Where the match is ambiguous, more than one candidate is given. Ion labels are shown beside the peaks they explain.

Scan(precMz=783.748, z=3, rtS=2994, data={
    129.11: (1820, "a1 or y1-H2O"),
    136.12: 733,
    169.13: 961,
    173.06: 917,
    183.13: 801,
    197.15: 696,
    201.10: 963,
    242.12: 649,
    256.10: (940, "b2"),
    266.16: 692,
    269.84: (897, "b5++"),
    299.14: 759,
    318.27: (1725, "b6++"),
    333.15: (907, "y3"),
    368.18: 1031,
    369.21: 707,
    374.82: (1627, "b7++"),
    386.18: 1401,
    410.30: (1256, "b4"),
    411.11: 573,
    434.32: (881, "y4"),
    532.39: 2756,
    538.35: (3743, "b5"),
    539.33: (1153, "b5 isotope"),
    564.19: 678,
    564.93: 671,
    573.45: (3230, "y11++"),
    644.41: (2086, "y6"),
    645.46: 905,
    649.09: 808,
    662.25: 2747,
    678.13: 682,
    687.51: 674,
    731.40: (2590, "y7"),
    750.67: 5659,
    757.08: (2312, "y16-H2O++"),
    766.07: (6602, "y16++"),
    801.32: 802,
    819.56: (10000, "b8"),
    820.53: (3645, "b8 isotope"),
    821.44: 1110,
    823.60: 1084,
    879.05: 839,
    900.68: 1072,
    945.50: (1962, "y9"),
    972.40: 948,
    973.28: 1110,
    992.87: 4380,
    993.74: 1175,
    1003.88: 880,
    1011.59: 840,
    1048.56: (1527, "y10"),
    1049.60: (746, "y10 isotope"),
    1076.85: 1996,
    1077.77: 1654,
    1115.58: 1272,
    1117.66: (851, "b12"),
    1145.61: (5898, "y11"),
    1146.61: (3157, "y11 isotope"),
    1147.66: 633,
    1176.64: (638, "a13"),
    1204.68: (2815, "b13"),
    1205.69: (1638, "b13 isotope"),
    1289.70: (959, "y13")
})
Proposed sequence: RVPGQPLAPGSGSPCTLSPLTGEK
Est. probability: 99%
Modified residues: none | Molecular formula: C101H169N29O33S | Share of listed intensity explained: 59% | Backbone bonds with an ion: 15 of 23 | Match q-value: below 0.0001 | Protein match: G2 and S phase-expressed protein 1 (Gtse1, Q8R080) | Location: 56-79 | Precursor neutral mass: 2348.222 Da

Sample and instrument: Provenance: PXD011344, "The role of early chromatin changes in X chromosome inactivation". Sampled organism(s): Mus musculus. Conditions of this sample: strain: TX1072 female embryonic stem cell line or derived clone; material: embryonic stem cell nuclear extract; extract: anti-FLAG immunoprecipitation, on-bead digest. The digesting enzyme was trypsin. MS2 spectra: HCD, acquired on Orbitrap Fusion. MS2 resolution: low (0.5 m/z tolerance).